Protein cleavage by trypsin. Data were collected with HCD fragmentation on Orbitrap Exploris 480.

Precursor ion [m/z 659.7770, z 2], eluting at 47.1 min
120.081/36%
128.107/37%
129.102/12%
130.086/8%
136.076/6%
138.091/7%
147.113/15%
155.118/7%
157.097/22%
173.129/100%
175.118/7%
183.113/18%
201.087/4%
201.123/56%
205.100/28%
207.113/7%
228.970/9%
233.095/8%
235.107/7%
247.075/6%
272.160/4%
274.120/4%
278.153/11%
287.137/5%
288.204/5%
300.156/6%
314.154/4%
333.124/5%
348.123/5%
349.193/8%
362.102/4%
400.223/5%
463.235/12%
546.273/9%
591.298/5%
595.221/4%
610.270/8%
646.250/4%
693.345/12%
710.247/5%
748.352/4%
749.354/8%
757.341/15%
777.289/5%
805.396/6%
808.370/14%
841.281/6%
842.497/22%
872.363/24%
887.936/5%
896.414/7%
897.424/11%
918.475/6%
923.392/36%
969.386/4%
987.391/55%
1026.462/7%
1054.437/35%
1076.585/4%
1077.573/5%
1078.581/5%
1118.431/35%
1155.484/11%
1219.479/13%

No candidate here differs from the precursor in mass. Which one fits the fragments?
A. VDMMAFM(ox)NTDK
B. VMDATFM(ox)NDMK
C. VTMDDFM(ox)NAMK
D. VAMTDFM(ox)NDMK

Answer C: VTMDDFM(ox)NAMK. The matched b and y ions number 2 for A, 3 for B, 11 for C and 3 for D.

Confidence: 0.99
Marked peaks:
imm(F)	120.081
y1-H2O+	129.102
y1-NH3+	130.086
y1+	147.113
a2+	173.129
b2-H2O+	183.113
b2+	201.123
int TM-CO	205.100
int TM	233.095
int MD	247.075
y2+	278.153
b3-H2O+	314.154
int M(ox)NA	333.124
int TMD	348.123
y3+	349.193
int MDD	362.102
y4+	463.235
y5-CH4SO+	546.273
y5+	610.270
y6+	757.341
y7-CH4SO+	808.370
y7+	872.363
y8-CH4SO+	923.392
y8-H2O+	969.386
y8+	987.391
y9-CH4SO+	1054.437
y9+	1118.431
y10-CH4SO+	1155.484
y10+	1219.479